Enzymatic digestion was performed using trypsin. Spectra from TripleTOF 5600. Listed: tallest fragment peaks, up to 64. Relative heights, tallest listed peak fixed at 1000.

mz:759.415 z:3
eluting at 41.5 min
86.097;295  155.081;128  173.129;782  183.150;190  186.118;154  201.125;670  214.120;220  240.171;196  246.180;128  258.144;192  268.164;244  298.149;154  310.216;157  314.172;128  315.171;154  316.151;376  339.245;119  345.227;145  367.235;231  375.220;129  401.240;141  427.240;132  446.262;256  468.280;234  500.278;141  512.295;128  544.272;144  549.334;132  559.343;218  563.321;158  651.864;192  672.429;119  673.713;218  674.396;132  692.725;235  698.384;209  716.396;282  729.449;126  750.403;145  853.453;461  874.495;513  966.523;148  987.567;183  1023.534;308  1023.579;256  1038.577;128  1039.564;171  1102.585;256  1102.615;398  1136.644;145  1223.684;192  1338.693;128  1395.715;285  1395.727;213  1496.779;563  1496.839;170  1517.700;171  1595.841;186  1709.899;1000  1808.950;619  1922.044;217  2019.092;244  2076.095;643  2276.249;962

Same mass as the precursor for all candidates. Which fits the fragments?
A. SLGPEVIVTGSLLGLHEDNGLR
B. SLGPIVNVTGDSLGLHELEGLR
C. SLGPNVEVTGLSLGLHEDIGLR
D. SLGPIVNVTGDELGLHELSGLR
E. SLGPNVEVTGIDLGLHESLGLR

Answer B: SLGPIVNVTGDSLGLHELEGLR. Per candidate, the matched b and y ions number 8 for A, 23 for B, 8 for C, 18 for D and 9 for E.

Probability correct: 0.99
Fragment ions: [(86.10, "imm L/I"), (155.08, "int(GP)"), (173.13, "a_2"), (201.13, "b_2"), (214.12, "int(VN)"), (258.14, "b_3"), (268.16, "int(LGP)"), (310.22, "int(PIV)"), (315.17, "int(NVT)"), (316.15, "int(DSL)"), (345.23, "y_3"), (367.24, "int(GPIV)"), (427.24, "y_7++"), (468.28, "b_5"), (512.30, "y_9++"), (549.33, "b_6-H2O"), (673.71, "y_19+++"), (698.38, "y_13++"), (716.40, "y_6"), (853.45, "y_7"), (966.52, "y_8"), (1023.58, "y_9"), (1038.58, "y_20++"), (1136.64, "y_10"), (1223.68, "y_11"), (1338.69, "y_12"), (1395.73, "y_13"), (1496.78, "y_14"), (1595.84, "y_15"), (1709.90, "y_16"), (1808.95, "y_17"), (1922.04, "y_18"), (2019.09, "y_19"), (2076.10, "y_20"), (2276.25, "parent")]